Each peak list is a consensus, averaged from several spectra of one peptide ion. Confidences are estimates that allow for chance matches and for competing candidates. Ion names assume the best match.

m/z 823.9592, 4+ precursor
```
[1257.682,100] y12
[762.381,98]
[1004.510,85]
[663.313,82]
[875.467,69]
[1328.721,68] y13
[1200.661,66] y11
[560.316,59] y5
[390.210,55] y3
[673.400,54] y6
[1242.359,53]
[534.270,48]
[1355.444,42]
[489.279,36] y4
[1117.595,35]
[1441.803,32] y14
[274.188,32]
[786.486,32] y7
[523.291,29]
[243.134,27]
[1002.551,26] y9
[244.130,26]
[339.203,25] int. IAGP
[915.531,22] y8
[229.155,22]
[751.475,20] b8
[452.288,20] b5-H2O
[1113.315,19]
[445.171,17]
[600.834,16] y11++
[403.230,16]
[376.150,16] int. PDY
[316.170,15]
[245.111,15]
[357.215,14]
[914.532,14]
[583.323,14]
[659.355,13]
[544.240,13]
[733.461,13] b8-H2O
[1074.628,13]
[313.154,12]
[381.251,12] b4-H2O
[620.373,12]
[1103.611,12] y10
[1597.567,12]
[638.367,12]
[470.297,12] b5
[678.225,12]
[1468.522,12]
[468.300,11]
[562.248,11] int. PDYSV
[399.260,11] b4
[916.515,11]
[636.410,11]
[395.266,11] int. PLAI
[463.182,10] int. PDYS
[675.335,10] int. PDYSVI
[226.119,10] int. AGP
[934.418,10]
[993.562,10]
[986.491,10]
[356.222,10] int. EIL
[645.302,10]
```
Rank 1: ALITAPLAIAAVNAPDYSVIAGPTSEILAVSQR
Conf.: 90%
Modifications: none | Chemical formula: C148H246N38O46 | Bonds covered: 15 of 32 | Residues the ladder does not order: A1-T4, P6-A8, I9-V19, S31-R33

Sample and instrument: Sampled organism(s): Escherichia coli. For these spectra the fragmentation method was HCD.